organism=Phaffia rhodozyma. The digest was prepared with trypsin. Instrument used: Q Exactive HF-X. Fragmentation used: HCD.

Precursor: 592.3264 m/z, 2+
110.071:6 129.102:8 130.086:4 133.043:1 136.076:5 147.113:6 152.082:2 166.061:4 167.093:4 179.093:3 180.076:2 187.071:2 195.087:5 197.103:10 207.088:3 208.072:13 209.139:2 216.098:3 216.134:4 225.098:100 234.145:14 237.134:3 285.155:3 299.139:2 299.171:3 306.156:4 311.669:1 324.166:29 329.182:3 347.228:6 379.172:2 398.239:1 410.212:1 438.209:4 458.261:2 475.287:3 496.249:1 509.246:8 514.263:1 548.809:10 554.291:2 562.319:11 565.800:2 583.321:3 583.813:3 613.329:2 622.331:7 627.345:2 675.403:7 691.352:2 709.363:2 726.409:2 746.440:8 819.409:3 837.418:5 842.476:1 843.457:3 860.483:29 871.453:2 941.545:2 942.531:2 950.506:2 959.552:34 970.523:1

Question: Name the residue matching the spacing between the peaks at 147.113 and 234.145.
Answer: The observed gap, 87.032, agrees with the residue mass of serine (S), 87.032.

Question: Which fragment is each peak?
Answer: [(110.071, "imm H"), (129.102, "y1-H2O"), (130.086, "y1-NH3"), (147.113, "y1"), (197.103, "a2"), (207.088, "b2-H2O"), (209.139, "int. HV-CO"), (216.098, "int. SQ"), (216.134, "y2-H2O"), (225.098, "b2"), (234.145, "y2"), (237.134, "int. HV"), (285.155, "int. VNA"), (299.171, "int. NAL"), (306.156, "b3-H2O"), (311.669, "b6++"), (324.166, "b3"), (329.182, "int. LSQ"), (347.228, "y3"), (398.239, "int. VNAL"), (410.212, "b8-H2O++"), (438.209, "b4"), (458.261, "y4-NH3"), (475.287, "y4"), (509.246, "b5"), (548.809, "y10++"), (562.319, "y5"), (583.321, "precursor-H2O++"), (583.813, "precursor-NH3++"), (622.331, "b6"), (675.403, "y6"), (691.352, "b7-H2O"), (709.363, "b7"), (746.440, "y7"), (819.409, "b8-H2O"), (837.418, "b8"), (842.476, "y8-H2O"), (843.457, "y8-NH3"), (860.483, "y8"), (941.545, "y9-H2O"), (942.531, "y9-NH3"), (950.506, "b9"), (959.552, "y9")]

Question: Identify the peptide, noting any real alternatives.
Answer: SHVNALSQLSK (prob. 99%)